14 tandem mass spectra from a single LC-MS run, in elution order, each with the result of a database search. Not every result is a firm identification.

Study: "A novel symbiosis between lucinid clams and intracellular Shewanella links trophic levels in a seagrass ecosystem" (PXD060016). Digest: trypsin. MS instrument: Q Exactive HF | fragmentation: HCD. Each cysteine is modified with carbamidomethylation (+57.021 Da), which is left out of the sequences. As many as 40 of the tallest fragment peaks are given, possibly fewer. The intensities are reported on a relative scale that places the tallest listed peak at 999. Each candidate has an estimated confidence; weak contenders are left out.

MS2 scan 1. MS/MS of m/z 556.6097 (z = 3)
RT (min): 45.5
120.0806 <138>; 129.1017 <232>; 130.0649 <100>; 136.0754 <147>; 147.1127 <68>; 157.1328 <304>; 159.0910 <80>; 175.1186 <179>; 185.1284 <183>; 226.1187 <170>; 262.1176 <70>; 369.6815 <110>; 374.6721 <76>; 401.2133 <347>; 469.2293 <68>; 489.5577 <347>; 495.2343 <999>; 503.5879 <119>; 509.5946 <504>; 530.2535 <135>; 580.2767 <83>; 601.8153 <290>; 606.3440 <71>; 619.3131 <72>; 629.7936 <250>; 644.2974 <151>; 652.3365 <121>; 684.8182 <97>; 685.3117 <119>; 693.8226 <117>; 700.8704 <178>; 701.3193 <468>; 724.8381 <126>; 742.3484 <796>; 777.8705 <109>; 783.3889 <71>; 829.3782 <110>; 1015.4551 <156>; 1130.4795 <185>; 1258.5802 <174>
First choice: LAPQKDWQGNEPER
Probability correct: 99%
PTMs: none
Elemental formula: C72H110N22O24
What each peak is: 157.1328 a2, 159.0910 Imm-W, 175.1186 y1, 185.1284 b2, 226.1187 int(PQ), 401.2133 y3, 495.2343 y12+++, 530.2535 y4, 629.7936 y10++, 644.2974 y5, 684.8182 y11-H2O++, 685.3117 y11-NH3++, 693.8226 y11++, 701.3193 y6, 742.3484 y12++, 777.8705 y13++, 829.3782 y7, 1015.4551 y8, 1130.4795 y9, 1258.5802 y10

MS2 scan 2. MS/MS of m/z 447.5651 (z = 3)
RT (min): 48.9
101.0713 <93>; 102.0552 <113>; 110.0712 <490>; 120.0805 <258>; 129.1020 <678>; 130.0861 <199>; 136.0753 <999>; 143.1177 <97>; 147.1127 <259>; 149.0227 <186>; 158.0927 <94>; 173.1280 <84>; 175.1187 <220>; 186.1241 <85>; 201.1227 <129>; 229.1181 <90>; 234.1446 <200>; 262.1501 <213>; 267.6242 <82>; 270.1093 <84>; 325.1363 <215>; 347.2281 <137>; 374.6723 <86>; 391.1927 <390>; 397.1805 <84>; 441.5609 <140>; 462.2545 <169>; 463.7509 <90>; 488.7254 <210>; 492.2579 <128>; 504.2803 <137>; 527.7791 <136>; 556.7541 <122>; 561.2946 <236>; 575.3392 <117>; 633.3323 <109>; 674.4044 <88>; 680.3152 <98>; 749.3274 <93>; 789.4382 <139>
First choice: QGTAGHDVIDISK
Probability correct: 99%
PTMs: none
Elemental formula: C56H93N17O21
What each peak is: 101.0713 a1, 110.0712 Imm-H, 129.1020 y1-H2O, 130.0861 y1-NH3, 147.1127 y1, 158.0927 a2, 173.1280 int(IS-CO), 201.1227 int(IS), 229.1181 int(ID), 234.1446 y2, 267.6242 b6-H2O++, 270.1093 b3-NH3, 325.1363 b7-H2O++, 347.2281 y3, 374.6723 b8-H2O++, 397.1805 b5-H2O, 441.5609 parent-H2O+++, 462.2545 y4, 463.7509 y8++, 488.7254 b10-H2O++, 492.2579 y9++, 527.7791 y10++, 575.3392 y5, 674.4044 y6, 749.3274 b8-NH3, 789.4382 y7

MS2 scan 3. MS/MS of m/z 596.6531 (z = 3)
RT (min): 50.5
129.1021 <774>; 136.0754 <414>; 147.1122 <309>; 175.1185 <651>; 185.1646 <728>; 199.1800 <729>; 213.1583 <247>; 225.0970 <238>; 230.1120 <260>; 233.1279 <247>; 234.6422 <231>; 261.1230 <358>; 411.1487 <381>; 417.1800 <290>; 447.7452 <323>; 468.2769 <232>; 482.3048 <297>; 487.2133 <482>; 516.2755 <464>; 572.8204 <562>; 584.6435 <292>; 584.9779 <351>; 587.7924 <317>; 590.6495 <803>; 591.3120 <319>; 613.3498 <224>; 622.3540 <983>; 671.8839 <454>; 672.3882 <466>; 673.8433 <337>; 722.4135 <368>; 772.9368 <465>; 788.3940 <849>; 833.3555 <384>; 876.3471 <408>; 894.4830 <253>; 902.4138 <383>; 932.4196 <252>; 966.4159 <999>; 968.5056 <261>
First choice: QDTTVVIHPLTDHRR
Probability correct: 99%
PTMs: none
Elemental formula: C76H126N26O24
What each peak is: 175.1185 y1, 234.6422 y3++, 447.7452 b8++, 468.2769 y3, 516.2755 y8++, 572.8204 y9++, 590.6495 parent-H2O+++, 613.3498 y10-H2O++, 622.3540 y10++, 671.8839 y11++, 672.3882 y11++ isotope, 722.4135 y12++, 772.9368 y13++, 894.4830 b8

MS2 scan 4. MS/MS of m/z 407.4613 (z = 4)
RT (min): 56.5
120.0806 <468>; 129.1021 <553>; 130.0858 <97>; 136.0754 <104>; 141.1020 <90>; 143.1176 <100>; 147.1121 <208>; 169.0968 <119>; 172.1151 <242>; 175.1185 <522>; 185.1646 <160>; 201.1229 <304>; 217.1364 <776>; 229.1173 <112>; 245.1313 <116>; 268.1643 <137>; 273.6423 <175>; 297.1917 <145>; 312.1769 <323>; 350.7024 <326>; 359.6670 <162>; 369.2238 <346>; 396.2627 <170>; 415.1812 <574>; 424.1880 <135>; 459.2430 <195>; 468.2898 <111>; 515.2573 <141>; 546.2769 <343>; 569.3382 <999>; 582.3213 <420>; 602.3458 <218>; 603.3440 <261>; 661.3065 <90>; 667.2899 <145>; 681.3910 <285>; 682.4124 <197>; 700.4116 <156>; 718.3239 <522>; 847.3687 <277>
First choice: DGIKPAVVEGDSFHR
Probability correct: 99%
PTMs: none
Elemental formula: C71H111N21O23
What each peak is: 120.0806 Imm-F, 141.1020 int(PA-CO), 169.0968 int(PA), 175.1185 y1, 201.1229 int(VE-CO), 229.1173 int(VE), 268.1643 int(PAV), 273.6423 y4++, 297.1917 int(KPA), 312.1769 y2, 359.6670 y6++, 396.2627 int(GIKP), 415.1812 y7-H2O++, 424.1880 y7++, 459.2430 y3, 546.2769 y4, 582.3213 b6, 661.3065 y5, 681.3910 b7, 718.3239 y6, 847.3687 y7

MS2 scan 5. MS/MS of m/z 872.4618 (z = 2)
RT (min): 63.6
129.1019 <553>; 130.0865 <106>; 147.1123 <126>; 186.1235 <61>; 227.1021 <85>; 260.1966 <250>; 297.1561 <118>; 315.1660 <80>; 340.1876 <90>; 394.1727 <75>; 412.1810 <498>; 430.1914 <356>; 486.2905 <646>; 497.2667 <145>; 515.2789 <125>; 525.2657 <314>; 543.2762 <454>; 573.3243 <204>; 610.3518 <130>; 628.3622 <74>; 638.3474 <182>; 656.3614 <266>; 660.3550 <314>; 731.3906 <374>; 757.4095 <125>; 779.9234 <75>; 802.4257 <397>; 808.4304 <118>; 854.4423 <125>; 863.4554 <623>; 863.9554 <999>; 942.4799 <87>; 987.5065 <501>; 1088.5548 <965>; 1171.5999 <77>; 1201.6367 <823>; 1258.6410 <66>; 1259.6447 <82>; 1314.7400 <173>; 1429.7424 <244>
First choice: EGKDILTNAAASSPELK
Probability correct: 99%
PTMs: none
Elemental formula: C74H126N20O28
What each peak is: 129.1019 y1-H2O, 130.0865 y1-NH3, 147.1123 y1, 186.1235 int(GK), 227.1021 int(PE), 260.1966 y2, 297.1561 b3-H2O, 315.1660 b3, 340.1876 int(PEL), 412.1810 b4-H2O, 430.1914 b4, 486.2905 y4, 515.2789 a5, 525.2657 b5-H2O, 543.2762 b5, 573.3243 y5, 628.3622 a6, 638.3474 b6-H2O, 656.3614 b6, 660.3550 y6, 731.3906 y7, 757.4095 b7, 802.4257 y8, 863.4554 parent-H2O++, 863.9554 parent-NH3++, 942.4799 b9, 987.5065 y10, 1088.5548 y11, 1171.5999 b12, 1201.6367 y12, 1429.7424 y14

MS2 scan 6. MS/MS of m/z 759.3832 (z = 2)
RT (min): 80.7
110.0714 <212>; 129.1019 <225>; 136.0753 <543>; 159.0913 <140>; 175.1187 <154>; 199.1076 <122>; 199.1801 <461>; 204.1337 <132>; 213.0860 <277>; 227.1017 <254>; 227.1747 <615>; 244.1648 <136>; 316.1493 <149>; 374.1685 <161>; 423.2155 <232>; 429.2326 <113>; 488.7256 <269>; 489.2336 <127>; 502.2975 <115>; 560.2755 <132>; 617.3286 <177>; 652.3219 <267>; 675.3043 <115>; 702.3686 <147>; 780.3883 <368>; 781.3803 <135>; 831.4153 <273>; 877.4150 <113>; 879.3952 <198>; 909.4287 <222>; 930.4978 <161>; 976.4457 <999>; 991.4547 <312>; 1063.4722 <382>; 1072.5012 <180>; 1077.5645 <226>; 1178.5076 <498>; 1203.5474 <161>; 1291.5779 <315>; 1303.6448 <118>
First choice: ILIDSPGFDADAQR
Probability correct: 50%
Close rivals: IIIDSPGFDADAQR 50%
Leucine and isoleucine cannot be told apart here.
What each peak is (top candidate): 175.1187 y1, 199.1801 a2, 227.1747 b2, 316.1493 int(IDS), 429.2326 int(LIDS), 488.7256 y9++, 489.2336 y4, 560.2755 y5, 675.3043 y6, 879.3952 y8, 976.4457 y9, 1063.4722 y10, 1178.5076 y11, 1291.5779 y12

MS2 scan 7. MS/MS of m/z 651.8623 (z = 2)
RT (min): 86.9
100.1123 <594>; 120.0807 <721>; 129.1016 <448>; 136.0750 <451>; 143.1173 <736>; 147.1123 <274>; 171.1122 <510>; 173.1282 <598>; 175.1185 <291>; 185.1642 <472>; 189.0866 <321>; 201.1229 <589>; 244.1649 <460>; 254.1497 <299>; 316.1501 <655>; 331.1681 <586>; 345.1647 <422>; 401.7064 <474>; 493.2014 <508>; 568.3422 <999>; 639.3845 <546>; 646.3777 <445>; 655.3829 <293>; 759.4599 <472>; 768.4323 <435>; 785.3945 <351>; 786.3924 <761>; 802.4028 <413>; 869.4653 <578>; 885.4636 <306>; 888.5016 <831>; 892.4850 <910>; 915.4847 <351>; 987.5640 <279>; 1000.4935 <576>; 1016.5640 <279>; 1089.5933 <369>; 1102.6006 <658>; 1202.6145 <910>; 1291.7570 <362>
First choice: VTDVEIAEVLSK
Probability correct: 99%
PTMs: none
Elemental formula: C57H99N13O21
What each peak is: 129.1016 y1-H2O, 147.1123 y1, 173.1282 a2, 201.1229 b2, 316.1501 b3, 646.3777 y6, 759.4599 y7, 888.5016 y8, 987.5640 y9, 1102.6006 y10

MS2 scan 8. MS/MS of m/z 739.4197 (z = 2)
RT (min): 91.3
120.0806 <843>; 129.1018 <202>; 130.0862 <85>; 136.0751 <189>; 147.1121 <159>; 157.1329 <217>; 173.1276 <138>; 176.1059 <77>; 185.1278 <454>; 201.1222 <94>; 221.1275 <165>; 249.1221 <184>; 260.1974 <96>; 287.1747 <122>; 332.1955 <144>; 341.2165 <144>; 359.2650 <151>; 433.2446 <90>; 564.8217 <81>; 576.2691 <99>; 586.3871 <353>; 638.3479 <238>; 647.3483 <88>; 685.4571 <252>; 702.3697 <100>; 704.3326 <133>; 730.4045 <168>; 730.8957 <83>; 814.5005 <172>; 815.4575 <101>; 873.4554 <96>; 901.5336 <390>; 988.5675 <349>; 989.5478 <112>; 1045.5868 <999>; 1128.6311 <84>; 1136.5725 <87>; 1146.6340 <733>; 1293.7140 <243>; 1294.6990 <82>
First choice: LAFTGSSEVGGIVLK
Probability correct: 99%
PTMs: none
Elemental formula: C67H112N16O21
What each peak is: 120.0806 Imm-F, 129.1018 y1-H2O, 130.0862 y1-NH3, 147.1121 y1, 157.1329 a2, 185.1278 b2, 221.1275 int(FT-CO), 249.1221 int(FT), 260.1974 y2, 332.1955 b3, 359.2650 y3, 433.2446 b4, 564.8217 y12-H2O++, 586.3871 y6, 638.3479 y13-H2O++, 647.3483 y13++, 685.4571 y7, 730.4045 parent-H2O++, 730.8957 parent-NH3++, 814.5005 y8, 901.5336 y9, 988.5675 y10, 1045.5868 y11, 1128.6311 y12-H2O, 1146.6340 y12, 1293.7140 y13

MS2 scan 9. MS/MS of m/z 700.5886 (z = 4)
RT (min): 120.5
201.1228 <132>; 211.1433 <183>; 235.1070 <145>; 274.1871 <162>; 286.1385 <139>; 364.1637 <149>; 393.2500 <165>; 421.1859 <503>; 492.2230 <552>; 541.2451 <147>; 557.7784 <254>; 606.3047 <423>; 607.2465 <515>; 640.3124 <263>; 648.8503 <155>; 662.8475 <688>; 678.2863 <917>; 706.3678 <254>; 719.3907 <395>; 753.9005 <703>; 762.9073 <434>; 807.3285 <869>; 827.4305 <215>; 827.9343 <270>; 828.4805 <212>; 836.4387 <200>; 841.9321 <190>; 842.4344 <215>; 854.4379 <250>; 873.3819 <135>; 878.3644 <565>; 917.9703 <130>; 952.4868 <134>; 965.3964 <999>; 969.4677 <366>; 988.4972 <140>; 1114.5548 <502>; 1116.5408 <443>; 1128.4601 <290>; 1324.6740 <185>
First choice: LKVYHDQTEPLISFYSAEADAGGCK
Probability correct: 99%
PTMs: only the fixed ones
Elemental formula: C124H187N31O41S
What each peak is: 201.1228 int(IS), 211.1433 int(PL), 235.1070 int(SF), 364.1637 y3, 421.1859 y4, 492.2230 y5, 557.7784 b9++, 606.3047 b10++, 607.2465 y6, 662.8475 b11++, 678.2863 y7, 719.3907 b12++, 753.9005 b13-H2O++, 762.9073 b13++, 807.3285 y8, 827.4305 b14-H2O++, 827.9343 b14-H2O++ isotope, 836.4387 b14++, 878.3644 y9, 917.9703 b15++, 952.4868 b16-H2O++, 965.3964 y10, 988.4972 b17-NH3++, 1114.5548 b9, 1128.4601 y11

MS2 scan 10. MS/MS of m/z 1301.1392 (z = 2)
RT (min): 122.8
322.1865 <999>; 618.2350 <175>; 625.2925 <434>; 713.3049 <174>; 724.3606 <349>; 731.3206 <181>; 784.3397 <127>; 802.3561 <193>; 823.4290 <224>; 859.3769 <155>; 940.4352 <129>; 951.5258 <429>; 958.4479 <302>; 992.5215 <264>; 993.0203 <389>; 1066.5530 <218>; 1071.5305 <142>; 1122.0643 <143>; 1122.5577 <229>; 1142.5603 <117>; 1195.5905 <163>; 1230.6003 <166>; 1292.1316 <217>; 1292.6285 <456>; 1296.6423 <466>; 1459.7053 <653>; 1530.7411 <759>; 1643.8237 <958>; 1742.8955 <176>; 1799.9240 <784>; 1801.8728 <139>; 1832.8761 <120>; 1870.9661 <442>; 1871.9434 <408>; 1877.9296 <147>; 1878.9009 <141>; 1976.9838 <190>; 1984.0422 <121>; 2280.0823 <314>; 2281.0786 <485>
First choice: AASESGDLAGVLAYTEDKVVSTDFR
Probability correct: 99%
PTMs: none
Elemental formula: C112H177N29O42
What each peak is: 322.1865 y2, 618.2350 b7, 625.2925 y5, 713.3049 b8-H2O, 724.3606 y6, 731.3206 b8, 784.3397 b9-H2O, 802.3561 b9, 823.4290 y7, 859.3769 b10, 940.4352 b11-H2O, 951.5258 y8, 958.4479 b11, 992.5215 y18++, 993.0203 y18++ isotope, 1066.5530 y9, 1071.5305 b12, 1122.0643 y21++, 1122.5577 y21++ isotope, 1142.5603 b13, 1195.5905 y10, 1292.1316 parent-H2O++, 1292.6285 parent-NH3++, 1296.6423 y11, 1459.7053 y12, 1530.7411 y13, 1643.8237 y14, 1742.8955 y15, 1799.9240 y16, 1870.9661 y17, 1976.9838 b20, 1984.0422 y18, 2280.0823 b23, 2281.0786 b23 isotope

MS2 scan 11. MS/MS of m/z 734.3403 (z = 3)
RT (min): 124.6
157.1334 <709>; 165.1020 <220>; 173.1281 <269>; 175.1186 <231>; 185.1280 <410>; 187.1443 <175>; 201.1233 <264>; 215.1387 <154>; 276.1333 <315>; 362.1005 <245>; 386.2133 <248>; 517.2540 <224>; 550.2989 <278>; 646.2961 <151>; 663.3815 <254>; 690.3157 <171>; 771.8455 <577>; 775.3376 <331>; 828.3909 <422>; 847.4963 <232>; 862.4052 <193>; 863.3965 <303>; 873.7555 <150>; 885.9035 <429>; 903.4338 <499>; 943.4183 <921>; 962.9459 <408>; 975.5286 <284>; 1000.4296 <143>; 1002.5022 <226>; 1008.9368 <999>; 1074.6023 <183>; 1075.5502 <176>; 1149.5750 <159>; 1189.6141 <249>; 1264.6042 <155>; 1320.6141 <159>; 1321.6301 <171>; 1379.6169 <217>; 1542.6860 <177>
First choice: ALMDDLYDDFVKEEMPNR
Probability correct: 90%
PTMs: none
Elemental formula: C95H145N23O33S2
What each peak is: 157.1334 a2, 175.1186 y1, 185.1280 b2, 362.1005 int(MDD), 386.2133 y3, 517.2540 y4, 646.2961 y5, 690.3157 y11++, 771.8455 y12++, 775.3376 y6, 828.3909 y13++, 885.9035 y14++, 903.4338 y7, 943.4183 y15++, 1000.4296 y16-NH3++, 1002.5022 y8, 1008.9368 y16++, 1149.5750 y9, 1264.6042 y10, 1379.6169 y11, 1542.6860 y12

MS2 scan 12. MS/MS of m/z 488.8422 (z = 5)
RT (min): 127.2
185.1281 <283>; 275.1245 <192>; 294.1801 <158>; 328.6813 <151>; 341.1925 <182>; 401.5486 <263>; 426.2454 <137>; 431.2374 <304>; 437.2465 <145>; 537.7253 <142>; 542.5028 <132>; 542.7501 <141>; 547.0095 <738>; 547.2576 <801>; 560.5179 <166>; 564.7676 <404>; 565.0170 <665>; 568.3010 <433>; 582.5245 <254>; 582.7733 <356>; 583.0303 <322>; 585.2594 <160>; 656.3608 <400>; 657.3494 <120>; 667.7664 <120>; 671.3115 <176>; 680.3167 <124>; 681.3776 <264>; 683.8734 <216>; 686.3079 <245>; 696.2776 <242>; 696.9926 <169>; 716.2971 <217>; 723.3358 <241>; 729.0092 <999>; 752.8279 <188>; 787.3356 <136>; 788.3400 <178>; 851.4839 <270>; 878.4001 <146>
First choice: IAAPSRDEMKDDMEGLIHHFK
Probability correct: 90%
PTMs: none
Elemental formula: C105H166N30O33S2
What each peak is: 185.1281 b2, 294.1801 y2, 341.1925 y5++, 426.2454 y7++, 431.2374 y3, 568.3010 y4, 585.2594 int(PSRDE), 671.3115 y11++, 681.3776 y5, 716.2971 int(PSRDEM), 729.0092 y18+++, 851.4839 y7

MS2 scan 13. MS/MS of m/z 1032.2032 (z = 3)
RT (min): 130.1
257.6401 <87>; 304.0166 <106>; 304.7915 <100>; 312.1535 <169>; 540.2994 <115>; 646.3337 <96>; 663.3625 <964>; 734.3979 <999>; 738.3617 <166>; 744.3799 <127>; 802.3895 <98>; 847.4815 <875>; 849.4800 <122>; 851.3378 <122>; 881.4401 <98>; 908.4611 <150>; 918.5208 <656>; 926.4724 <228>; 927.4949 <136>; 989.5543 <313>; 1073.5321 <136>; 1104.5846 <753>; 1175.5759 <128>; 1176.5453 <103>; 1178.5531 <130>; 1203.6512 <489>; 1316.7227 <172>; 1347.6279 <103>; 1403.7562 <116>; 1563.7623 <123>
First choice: LSEPLSEGLFTNQAGFSLVDAAIAPLFMR
Probability correct: 90%
PTMs: none
Elemental formula: C141H220N34O42S
What each peak is: 312.1535 b3-H2O, 540.2994 b5, 646.3337 y5-NH3, 663.3625 y5, 734.3979 y6, 738.3617 b7-H2O, 847.4815 y7, 908.4611 b9-H2O, 918.5208 y8, 926.4724 b9, 989.5543 y9, 1073.5321 b10, 1104.5846 y10, 1203.6512 y11, 1316.7227 y12, 1403.7562 y13

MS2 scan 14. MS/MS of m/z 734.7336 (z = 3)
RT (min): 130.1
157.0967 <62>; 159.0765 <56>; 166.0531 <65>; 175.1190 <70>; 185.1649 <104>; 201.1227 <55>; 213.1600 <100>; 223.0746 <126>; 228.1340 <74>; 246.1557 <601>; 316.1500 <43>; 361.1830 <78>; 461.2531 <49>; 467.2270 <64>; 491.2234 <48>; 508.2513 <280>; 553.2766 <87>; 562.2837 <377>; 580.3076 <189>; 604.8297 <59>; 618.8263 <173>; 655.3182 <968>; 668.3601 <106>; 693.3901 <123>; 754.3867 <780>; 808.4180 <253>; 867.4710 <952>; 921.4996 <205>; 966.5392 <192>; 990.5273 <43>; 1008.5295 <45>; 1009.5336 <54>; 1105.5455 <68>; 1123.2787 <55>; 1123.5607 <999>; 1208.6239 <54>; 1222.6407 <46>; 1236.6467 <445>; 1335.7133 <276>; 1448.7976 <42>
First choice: ITDHIIDLSDLVLVFFDAR
Probability correct: 99%
PTMs: none
Elemental formula: C102H160N24O30
What each peak is: 175.1190 y1, 185.1649 int(LV-CO), 201.1227 int(LS), 213.1600 int(LV), 246.1557 y2, 316.1500 int(DLS), 361.1830 y3, 461.2531 b8++, 467.2270 b4, 491.2234 y4-NH3, 508.2513 y4, 553.2766 b10-H2O++, 562.2837 b10++, 580.3076 b5, 618.8263 b11++, 655.3182 y5, 668.3601 b12++, 693.3901 b6, 754.3867 y6, 808.4180 b7, 867.4710 y7, 921.4996 b8, 966.5392 y8, 990.5273 b9-H2O, 1008.5295 b9, 1009.5336 b9 isotope, 1105.5455 b10-H2O, 1123.5607 b10, 1236.6467 b11, 1335.7133 b12, 1448.7976 b13